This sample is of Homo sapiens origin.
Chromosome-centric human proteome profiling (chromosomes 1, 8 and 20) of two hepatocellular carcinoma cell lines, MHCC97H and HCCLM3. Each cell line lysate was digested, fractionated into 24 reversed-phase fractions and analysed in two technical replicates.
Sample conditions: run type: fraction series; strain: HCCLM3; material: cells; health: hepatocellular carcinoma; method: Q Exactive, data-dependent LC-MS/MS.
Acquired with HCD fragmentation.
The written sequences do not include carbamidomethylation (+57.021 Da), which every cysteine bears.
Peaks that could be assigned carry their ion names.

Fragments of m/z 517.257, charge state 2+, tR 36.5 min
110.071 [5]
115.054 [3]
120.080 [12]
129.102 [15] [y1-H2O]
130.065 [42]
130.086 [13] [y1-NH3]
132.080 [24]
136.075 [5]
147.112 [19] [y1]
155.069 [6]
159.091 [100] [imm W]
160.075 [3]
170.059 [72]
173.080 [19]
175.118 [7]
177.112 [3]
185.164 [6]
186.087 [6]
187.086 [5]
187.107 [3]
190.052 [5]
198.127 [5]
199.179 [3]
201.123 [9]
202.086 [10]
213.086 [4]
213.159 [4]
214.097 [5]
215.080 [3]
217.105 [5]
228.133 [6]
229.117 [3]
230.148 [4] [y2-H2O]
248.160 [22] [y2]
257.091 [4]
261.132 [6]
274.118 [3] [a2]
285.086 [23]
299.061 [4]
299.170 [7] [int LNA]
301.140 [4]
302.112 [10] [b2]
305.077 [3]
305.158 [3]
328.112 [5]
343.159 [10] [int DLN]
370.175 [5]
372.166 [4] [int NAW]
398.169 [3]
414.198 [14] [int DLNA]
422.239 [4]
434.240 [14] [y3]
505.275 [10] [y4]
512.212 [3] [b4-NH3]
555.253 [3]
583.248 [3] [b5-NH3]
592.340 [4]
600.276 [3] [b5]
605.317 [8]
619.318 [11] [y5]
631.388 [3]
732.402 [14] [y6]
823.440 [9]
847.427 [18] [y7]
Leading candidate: WDLNAWTK
Estimated probability: 0.99
Close rivals: none
Mods: none
Chemical formula: C49H68N12O13
Protein match: Transcription intermediary factor 1-beta (TRIM28, Q13263)
Position in protein: 393-400
Observed mass: 1032.499 Da
Residues the ladder does not order: none